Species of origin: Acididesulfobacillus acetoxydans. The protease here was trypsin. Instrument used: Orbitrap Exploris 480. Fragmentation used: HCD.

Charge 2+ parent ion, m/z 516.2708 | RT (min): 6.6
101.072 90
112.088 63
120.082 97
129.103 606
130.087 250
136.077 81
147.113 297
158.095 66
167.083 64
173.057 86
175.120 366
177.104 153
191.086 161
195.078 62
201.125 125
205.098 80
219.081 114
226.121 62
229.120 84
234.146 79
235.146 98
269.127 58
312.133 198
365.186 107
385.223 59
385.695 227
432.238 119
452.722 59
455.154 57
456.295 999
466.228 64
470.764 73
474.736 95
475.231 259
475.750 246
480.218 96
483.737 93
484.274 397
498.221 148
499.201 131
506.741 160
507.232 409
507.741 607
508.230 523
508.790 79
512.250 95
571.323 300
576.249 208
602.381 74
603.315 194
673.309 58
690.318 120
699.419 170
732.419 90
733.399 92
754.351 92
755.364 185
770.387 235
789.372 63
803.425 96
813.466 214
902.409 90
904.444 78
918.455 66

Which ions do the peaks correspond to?
175.12 y1; 456.30 y4; 571.32 y5; 699.42 y6; 813.47 y7; 219.08 b2; 576.25 b5; 673.31 b6; 158.10 y1-NH3; 269.13 b3-CH4SO; 512.25 b5-CH4SO; 191.09 a2; 484.27 precursor-CH4SO²⁺; 112.09 imm(R-NH3)

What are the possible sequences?
M(ox)ANKDPLAR - 99%

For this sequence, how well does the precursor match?
+4.0 ppm, based on a calculated m/z of 516.2688.

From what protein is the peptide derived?
Precorrin-6A reductase (DEACI_1646, A0A8S0VWL2), residues 28 to 36.

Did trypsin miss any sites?
The missed-cleavage count is 1, with no cut after K4.

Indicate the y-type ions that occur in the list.
y1, y4, y5, y6 and y7.